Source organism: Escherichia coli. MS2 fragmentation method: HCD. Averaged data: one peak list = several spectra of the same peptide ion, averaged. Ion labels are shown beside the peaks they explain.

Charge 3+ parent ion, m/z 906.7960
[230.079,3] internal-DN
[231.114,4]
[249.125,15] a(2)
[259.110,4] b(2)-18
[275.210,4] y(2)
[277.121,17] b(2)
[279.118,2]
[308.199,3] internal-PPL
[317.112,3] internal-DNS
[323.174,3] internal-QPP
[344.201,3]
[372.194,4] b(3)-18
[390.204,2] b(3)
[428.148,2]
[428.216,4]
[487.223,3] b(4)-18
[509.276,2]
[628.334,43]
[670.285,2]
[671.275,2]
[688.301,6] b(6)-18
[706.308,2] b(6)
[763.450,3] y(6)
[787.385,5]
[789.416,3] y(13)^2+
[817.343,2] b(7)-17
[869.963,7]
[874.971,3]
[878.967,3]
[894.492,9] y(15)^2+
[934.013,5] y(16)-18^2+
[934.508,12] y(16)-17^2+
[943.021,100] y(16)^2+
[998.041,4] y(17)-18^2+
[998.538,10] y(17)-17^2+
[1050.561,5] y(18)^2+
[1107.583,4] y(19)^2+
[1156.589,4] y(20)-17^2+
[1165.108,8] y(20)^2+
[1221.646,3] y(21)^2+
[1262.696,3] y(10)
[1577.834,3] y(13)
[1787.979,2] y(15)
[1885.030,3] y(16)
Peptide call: EFIDNSQPPLSEVNQEKFNNIKK (high, 99%)
Modifications: none
Residues the ladder does not order: E1-F2, P9-L10, S11-V13, N14-K17, F18-I21